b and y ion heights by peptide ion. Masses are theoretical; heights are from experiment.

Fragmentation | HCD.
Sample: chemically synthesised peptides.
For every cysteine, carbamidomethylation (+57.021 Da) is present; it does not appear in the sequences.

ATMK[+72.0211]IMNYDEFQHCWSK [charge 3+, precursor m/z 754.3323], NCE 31
147.113  397 y1
173.092  999 b2
234.145  675 y2
304.133  46 b3
420.224  374 y3
504.249  500 b4
617.333  69 b5
618.759  40 y9++
635.278  35 b10++
708.812  9 b11++
822.832  105 y12++
1025.479  132 b8
1236.510  28 y9

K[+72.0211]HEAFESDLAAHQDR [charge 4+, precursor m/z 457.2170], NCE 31
169.595  2 b2++
175.119  349 y1
229.115  111 b5+++
234.116  43 b3++
269.635  166 b4++
270.812  5 y7+++
278.135  343 y4++
290.146  107 y2
309.154  15 y8+++
313.654  294 y5++
338.182  579 b2
343.169  41 b5++
349.172  526 y6++
381.179  52 y10+++
405.714  526 y7++
407.690  38 b6++
418.204  336 y3
424.535  18 b11+++
430.202  1 y11+++
463.228  290 y8++
467.225  513 b3
470.221  17 b12+++
506.744  686 y9++
508.720  1 b8++
538.262  999 b4
542.582  2 y14+++
551.250  14 b14+++
555.263  531 y4
565.262  4 b9++
571.265  213 y10++
626.300  583 y5
636.299  30 b11++
644.799  10 y11++
680.318  27 y12++
685.330  494 b5
697.338  484 y6
704.828  2 b12++
810.422  61 y7
814.373  86 b6
826.371  1 b14++
901.405  9 b7
925.449  17 y8
1012.481  15 y9
1016.432  14 b8
1129.516  1 b9

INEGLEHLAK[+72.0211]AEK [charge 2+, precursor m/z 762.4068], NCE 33
147.113  476 y1
228.134  737 b2
276.155  245 y2
347.193  543 y3
357.177  186 b3
414.198  328 b4
434.748  166 y7++
527.282  54 b5
547.309  471 y4
584.322  446 y10++
589.314  75 b10++
618.346  752 y5
648.843  411 y11++
656.325  57 b6
705.865  999 y12++
731.430  645 y6
793.384  379 b7
868.489  962 y7
906.468  258 b8
977.505  275 b9
997.531  921 y8
1110.615  212 y9
1167.637  755 y10
1177.621  469 b10
1248.658  233 b11
1296.679  512 y11
1377.701  239 b12
1410.722  172 y12

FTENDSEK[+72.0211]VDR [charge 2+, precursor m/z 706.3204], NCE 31
175.119  919 y1
249.123  752 b2
290.146  459 y2
378.166  221 b3
389.214  422 y3
517.741  76 y8++
582.262  35 y9++
589.330  706 y4
632.786  7 y10++
694.268  16 b6
718.373  325 y5
805.405  779 y6
823.310  9 b7
920.432  501 y7
1034.475  773 y8
1163.517  999 y9
1264.565  232 y10

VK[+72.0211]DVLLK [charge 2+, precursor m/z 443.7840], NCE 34
147.113  449 y1
260.197  365 y2
300.192  211 b2
373.281  230 y3
394.250  87 y6++
415.219  999 b3
472.349  171 y4
514.287  250 b4
587.376  470 y5
627.371  39 b5
787.492  650 y6

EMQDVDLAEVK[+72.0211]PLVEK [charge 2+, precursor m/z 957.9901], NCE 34
147.113  113 y1
261.090  43 b2
276.155  133 y2
375.224  129 y3
504.176  74 b4
585.361  999 y5
603.244  41 b5
785.477  275 y6
884.545  115 y7
1013.588  158 y8
1084.625  246 y9
1197.709  100 y10
1312.736  183 y11
1526.831  50 y13

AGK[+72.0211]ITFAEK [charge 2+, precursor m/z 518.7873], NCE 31
129.066  250 b2
147.113  886 y1
276.155  270 y2
329.182  936 b3
347.193  181 y3
442.266  96 b4
445.735  130 b8++
454.758  206 y7++
483.269  206 y8++
494.261  362 y4
543.314  40 b5
595.309  744 y5
690.382  50 b6
708.393  999 y6
890.462  42 b8
908.509  99 y7
965.530  93 y8

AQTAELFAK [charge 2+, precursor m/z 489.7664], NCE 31
147.113  543 y1
200.103  951 b2
218.150  289 y2
301.151  169 b3
339.695  48 y6++
365.218  395 y3
372.188  54 b4
390.219  145 y7++
454.248  145 y8++
478.302  309 y4
501.230  2 b5
607.345  251 y5
678.382  288 y6
779.430  999 y7
907.488  4 y8

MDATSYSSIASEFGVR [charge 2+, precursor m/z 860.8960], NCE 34
175.119  999 y1
247.075  769 b2
274.187  53 y2
318.112  407 b3
331.209  107 y3
419.159  70 b4
478.277  314 y4
607.320  71 y5
694.352  340 y6
765.389  678 y7
878.473  245 y8
965.505  432 y9
1052.537  933 y10
1215.600  381 y11
1302.632  355 y12
1403.680  64 y13

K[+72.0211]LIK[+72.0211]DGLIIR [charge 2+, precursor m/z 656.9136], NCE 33
175.119  183 y1
288.203  73 y2
314.207  398 b2
401.287  57 y3
427.292  219 b3
443.771  25 y7++
500.313  51 y8++
514.371  15 y4
571.393  355 y5
627.408  18 b4
686.420  394 y6
799.456  19 b6
886.536  714 y7
999.620  999 y8
1112.704  238 y9

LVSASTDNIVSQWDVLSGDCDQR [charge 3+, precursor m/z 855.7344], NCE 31
175.119  123 y1
213.160  219 b2
300.192  93 b3
303.178  531 y2
347.135  4 y5++
371.229  26 b4
418.204  26 y3
419.161  32 y7++
475.703  19 y8++
525.238  30 y9++
559.309  25 b6
578.235  227 y4
674.336  52 b7
693.262  100 y5
750.284  615 y6
788.378  232 b8
837.316  999 y7
901.463  240 b9
950.400  582 y8
1000.531  114 b10
1049.468  144 y9
1087.563  18 b11
1164.495  220 y10
1215.622  71 b12
1350.574  115 y11
1401.701  8 b13
1478.633  1 y12
1516.728  27 b14
1565.665  24 y13
1664.733  31 y14

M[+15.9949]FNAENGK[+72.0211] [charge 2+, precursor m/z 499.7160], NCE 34
219.134  999 y1
276.155  668 y2
295.111  936 b2
390.198  73 y3
409.154  619 b3
480.191  587 b4
590.278  61 y5
609.234  177 b5
780.298  131 b7

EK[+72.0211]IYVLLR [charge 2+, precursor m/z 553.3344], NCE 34
175.119  206 y1
288.203  99 y2
330.166  212 b2
401.287  264 y3
443.250  41 b3
500.355  326 y4
663.419  999 y5
776.503  855 y6
976.619  20 y7